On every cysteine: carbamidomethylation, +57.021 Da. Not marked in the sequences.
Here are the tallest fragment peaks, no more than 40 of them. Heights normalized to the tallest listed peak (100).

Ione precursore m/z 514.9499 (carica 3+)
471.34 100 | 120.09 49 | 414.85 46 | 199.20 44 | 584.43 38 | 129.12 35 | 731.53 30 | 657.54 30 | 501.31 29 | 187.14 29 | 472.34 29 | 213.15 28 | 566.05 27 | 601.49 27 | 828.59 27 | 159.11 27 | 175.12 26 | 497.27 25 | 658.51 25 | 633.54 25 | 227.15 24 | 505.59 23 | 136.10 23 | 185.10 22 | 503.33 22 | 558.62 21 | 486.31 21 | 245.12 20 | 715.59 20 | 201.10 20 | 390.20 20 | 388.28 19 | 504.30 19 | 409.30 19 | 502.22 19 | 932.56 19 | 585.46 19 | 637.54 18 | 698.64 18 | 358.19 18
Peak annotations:
471.34  y4+
584.43  y5+
731.53  y6+
828.59  y7+
414.85  y7++
390.20  b3+
503.33  b4+
358.19  b6++
129.12  y1-H2O+
245.12  b2-NH3+
486.31  b4-NH3+
633.54  b11-H2O++
120.09  imm F
Candidate: NM(ox)KLPDPFLPNLK
Probability correct: 0.99
PTMs: oxidation on M2 | Chemical formula: C71H115N17O19S | Mass error: +0.2 ppm | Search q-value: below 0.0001 | Protein's organism: Toxoplasma gondii | Precursor neutral mass: 1541.828 Da

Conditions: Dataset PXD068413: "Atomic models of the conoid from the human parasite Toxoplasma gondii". The sample was prepared from Toxoplasma gondii. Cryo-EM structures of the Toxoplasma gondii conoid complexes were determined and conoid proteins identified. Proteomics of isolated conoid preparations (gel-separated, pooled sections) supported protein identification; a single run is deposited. The digest was prepared with trypsin. Instrument: Orbitrap Eclipse. MS2 resolution: low (0.5 m/z tolerance).